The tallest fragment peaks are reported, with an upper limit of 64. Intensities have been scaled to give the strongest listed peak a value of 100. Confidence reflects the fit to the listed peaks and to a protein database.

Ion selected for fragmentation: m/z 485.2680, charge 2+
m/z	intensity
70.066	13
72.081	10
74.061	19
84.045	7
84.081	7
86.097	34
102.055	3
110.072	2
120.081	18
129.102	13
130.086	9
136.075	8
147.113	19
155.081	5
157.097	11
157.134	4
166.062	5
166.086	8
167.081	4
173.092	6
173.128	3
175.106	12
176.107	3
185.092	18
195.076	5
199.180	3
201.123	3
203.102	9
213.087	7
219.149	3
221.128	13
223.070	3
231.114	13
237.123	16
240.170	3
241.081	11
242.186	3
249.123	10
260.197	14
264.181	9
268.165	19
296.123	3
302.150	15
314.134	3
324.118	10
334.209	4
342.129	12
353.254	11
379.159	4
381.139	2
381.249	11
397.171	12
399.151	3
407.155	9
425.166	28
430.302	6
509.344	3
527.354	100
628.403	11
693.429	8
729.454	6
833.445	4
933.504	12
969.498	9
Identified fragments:
| m/z | ion |
|---|---|
| 70.07 | P immonium |
| 74.06 | T immonium |
| 84.05 | a1 |
| 84.08 | K-NH3 immonium |
| 86.10 | L/I immonium |
| 102.06 | E immonium |
| 129.10 | y1-H2O |
| 130.09 | y1-NH3 |
| 147.11 | y1 |
| 155.08 | internal PG |
| 175.11 | internal TT-CO |
| 176.11 | internal TT-CO isotope |
| 185.09 | internal TT-H2O |
| 203.10 | internal TT |
| 213.09 | a2 |
| 223.07 | b2-H2O |
| 241.08 | b2 |
| 242.19 | y2-H2O |
| 260.20 | y2 |
| 264.18 | y5 2+ |
| 268.17 | internal PGL |
| 314.13 | a3 |
| 324.12 | b3-H2O |
| 342.13 | b3 |
| 381.25 | internal PGLI |
| 425.17 | b4-H2O |
| 430.30 | y4 |
| 527.35 | y5 |
| 628.40 | y6 |
| 729.45 | y7 |
Best hit: [Gln->pyro-Glu]-QETTPGLIK 99%
Theoretical neutral mass: 968.5179 Da
Mass error: +3.7 ppm
Bonds covered: 6 of 8
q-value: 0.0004
Protein match: Glutathione S-transferase U13 (GSTU13, Q9FUS6)
Species: Arabidopsis thaliana
Order taken from the database: Q1-E2, G6-L7

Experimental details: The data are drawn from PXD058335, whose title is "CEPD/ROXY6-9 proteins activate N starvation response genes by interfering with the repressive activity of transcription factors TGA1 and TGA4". Sample species: Arabidopsis thaliana. Sample conditions: strain: Col-0; material: root; treatment: biotin 150 µM, 1 h; extract: streptavidin pull-down of biotinylated proteins. The proteins were cleaved with trypsin. The mass spectrometer was Q Exactive HF. The software merged each recognised isotope cluster into one peak at charge 1.